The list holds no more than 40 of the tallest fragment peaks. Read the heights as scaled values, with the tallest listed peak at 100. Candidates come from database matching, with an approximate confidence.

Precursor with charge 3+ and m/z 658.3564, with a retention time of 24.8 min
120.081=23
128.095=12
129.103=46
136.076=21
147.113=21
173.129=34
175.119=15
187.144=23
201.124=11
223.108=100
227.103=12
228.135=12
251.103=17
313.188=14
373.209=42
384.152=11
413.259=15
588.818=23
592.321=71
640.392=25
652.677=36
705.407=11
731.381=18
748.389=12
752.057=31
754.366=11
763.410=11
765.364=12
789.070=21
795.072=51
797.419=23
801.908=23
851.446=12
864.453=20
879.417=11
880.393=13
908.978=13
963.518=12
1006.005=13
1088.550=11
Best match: RGFEQFVVGRPAEEVPR
Probability correct: 99%
Not ruled out: none
Formula: C88H137N27O25
Matched intensity: 23%
Protein: F420-non-reducing hydrogenase subunit alpha (vhuA, Q6LWL5)
Location: 39-55
Taxon: Methanococcus maripaludis
Neutral mass: 1972.047 Da
Specificity: one end was not made by the enzyme
Order taken from the database: G2-F6, G9-R10, P11-E14
Assigned peaks: y1 = 175.119; y7 = 797.419; y16^2 = 908.978; b6 = 765.364; b7 = 864.453; b8 = 963.518; b10^2 = 588.818; b14^2 = 801.908; b15^2 = 851.446; precursor-NH3^3 = 652.677; imm F = 120.081

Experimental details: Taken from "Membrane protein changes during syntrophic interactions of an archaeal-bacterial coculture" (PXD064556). Species in the dataset: Nitratidesulfovibrio vulgaris str. Hildenborough and Methanococcus maripaludis S2. Recorded for this sample: treatment: monoculture; material: whole cells; medium: CCMA medium, anaerobic, 37 °C; time: stationary phase. The sample was digested using trypsin. The fragmentation method was HCD, and the measurements were made on Orbitrap Exploris 480.